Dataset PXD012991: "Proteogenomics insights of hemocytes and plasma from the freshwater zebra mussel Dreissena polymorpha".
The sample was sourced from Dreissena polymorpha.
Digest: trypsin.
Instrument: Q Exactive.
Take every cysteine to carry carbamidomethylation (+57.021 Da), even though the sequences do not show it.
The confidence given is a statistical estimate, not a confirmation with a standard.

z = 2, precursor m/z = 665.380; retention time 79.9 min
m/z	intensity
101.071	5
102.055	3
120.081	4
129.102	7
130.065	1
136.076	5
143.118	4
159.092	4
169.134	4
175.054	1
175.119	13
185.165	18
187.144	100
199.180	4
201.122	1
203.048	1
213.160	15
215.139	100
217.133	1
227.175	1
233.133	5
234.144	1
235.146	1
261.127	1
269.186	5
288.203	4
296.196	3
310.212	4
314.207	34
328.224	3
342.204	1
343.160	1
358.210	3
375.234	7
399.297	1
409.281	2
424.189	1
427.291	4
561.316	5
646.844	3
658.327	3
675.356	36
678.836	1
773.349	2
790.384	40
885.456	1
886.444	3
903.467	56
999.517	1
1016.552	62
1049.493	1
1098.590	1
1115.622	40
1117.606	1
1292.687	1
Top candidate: TLVLLDNWSLR (almost certain, 99%)
Modifications: none
Molecular formula: C61H100N16O17
Calculated monoisotopic mass: 1328.7452 Da
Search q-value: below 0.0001
Source protein: Dolichyl-diphosphooligosaccharide--protein glycosyltransferase 48 kDa subunit (DPMN_119533, A0A9D4GLX7)
Neutral mass: 1328.745 Da
Order not shown by the fragments: T1-L2
Explained peaks: 159.092: imm(W); 175.119: y(1); 185.165: int LV-CO; 187.144: a(2); 199.180: int LL-CO; 201.122: int SL; 213.160: int LV; 215.139: b(2); 227.175: int LL; 288.203: y(2); 296.196: b(3)-H2O; 314.207: b(3); 342.204: int LLD; 343.160: int LDN; 358.210: y(3)-NH3; 375.234: y(3); 399.297: a(4); 409.281: b(4)-H2O; 427.291: b(4); 561.316: y(4); 658.327: y(5)-NH3; 675.356: y(5); 790.384: y(6); 885.456: y(7)-H2O; 886.444: y(7)-NH3; 903.467: y(7); 999.517: y(8)-NH3; 1016.552: y(8); 1098.590: y(9)-NH3; 1115.622: y(9)